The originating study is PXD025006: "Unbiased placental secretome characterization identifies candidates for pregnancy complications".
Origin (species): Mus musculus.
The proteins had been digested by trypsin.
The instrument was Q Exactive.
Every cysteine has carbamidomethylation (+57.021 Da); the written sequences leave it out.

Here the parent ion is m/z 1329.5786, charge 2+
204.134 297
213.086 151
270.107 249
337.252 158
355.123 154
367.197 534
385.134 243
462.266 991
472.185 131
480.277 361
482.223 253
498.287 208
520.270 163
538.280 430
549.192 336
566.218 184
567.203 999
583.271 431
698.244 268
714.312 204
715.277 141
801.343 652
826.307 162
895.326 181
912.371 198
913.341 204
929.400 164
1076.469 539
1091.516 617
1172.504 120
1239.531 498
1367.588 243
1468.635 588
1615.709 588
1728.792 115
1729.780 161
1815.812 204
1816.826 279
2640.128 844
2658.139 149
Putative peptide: QADGPDMQSLFTQYFQSMTDYGK
Posterior probability: 99%
Mods: none | Elemental formula: C116H168N28O40S2 | Cleavages seen: 15 of 22 | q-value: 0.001 | Protein match: Apolipoprotein A-II (Apoa2, P09813) | Position in protein: 24-46
Fragment matches:
204.134	y2
213.086	int PD
270.107	int DGP
355.123	b4-17
367.197	y3
385.134	int DGPD
472.185	int PDMQ
482.223	y4
566.218	b6-18
567.203	b6-17
583.271	y5
698.244	b7-17
714.312	y6
801.343	y7
826.307	b8-17
912.371	y8-17
913.341	b9-17
929.400	y8
1076.469	y9
1172.504	y20^2
1239.531	y10
1367.588	y11
1468.635	y12
1615.709	y13
1728.792	y14
1815.812	y15
1816.826	y15 M+1
2658.139	precursor